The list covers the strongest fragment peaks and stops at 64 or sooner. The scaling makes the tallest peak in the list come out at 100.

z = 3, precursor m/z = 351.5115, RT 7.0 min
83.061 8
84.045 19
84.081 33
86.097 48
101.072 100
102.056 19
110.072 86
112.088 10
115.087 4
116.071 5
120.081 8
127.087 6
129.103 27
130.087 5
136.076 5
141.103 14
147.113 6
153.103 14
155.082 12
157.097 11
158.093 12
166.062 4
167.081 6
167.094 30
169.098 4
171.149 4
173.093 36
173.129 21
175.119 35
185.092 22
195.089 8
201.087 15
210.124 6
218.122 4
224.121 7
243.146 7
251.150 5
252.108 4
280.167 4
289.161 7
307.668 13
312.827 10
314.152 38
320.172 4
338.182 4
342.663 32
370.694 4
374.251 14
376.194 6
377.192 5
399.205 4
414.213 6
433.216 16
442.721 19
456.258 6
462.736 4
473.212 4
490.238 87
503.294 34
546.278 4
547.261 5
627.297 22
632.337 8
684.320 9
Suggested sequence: [Carbamidomethyl]-APSIHGGSGGR - 65% or APSIH[Carbamidomethyl]GGSGGR - 10%
Fragment assignments (top candidate): imm(L/I) at 86.097, a1 at 101.072, imm(H) at 110.072, imm(R-17) at 112.088, PS-28 internal at 157.097, y1-17 at 158.093, PS-18 internal at 167.081, HG-28 internal at 167.094, y1 at 175.119, PS internal at 185.092, HG internal at 195.089, IH internal at 251.150, HGG internal at 252.108, y3 at 289.161, y7^2 at 314.152, SIH-18 internal at 320.172, SIH internal at 338.182, y8^2 at 370.694, y4 at 376.194, y9^2 at 414.213, y5 at 433.216, y10^2 at 462.736, y6-17 at 473.212, y6 at 490.238, y7 at 627.297

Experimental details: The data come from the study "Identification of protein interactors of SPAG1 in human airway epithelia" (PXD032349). The sample derives from Homo sapiens. The protein sample was treated with trypsin for digestion. Instrument used: Q Exactive HF. Fragmentation used: HCD.